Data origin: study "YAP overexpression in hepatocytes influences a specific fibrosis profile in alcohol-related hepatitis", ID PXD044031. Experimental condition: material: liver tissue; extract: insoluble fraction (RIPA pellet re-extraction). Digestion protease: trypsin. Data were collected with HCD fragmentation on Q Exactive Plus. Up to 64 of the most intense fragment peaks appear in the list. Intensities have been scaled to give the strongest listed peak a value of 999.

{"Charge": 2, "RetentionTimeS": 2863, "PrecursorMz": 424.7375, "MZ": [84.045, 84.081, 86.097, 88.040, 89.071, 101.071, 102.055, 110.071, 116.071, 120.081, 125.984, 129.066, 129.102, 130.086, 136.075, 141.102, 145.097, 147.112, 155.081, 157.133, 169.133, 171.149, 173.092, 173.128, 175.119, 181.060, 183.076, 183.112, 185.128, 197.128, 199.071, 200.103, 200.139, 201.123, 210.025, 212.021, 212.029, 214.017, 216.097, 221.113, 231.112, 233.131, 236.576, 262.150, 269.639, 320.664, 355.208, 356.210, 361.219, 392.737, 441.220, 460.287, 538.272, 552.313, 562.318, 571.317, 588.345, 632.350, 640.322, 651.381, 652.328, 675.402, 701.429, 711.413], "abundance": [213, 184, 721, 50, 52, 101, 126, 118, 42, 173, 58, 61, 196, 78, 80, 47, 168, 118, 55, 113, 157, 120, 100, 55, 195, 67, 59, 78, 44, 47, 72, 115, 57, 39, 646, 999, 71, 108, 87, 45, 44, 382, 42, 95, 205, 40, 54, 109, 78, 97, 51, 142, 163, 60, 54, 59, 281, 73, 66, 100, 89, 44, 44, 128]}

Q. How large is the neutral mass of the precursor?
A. That works out to 847.460 Da: (m/z − 1.00728) × 2.

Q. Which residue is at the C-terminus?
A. Arginine, symbol R.

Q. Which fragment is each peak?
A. {"175.119": "y1+", "262.150": "y2+", "361.219": "y3+", "460.287": "y4+", "588.345": "y5+", "701.429": "y6+", "571.317": "y5-NH3+", "197.128": "b2-CH4SO+", "233.131": "a2+", "392.737": "precursor-CH4SO++", "84.045": "Q-NH3 immonium", "86.097": "L/I immonium", "101.071": "Q immonium"}

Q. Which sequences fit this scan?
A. M[+15.9949]IQVVSR
Estimated probability: 0.99

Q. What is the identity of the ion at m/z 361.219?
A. The signal at m/z 361.219 is annotated y3+: the last 3 residues (VSR), charge 1+.

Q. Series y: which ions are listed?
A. y1, y2, y3, y4, y5 and y6.

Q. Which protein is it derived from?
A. Aldehyde oxidase (AOX1, Q06278), residues 1055 to 1061.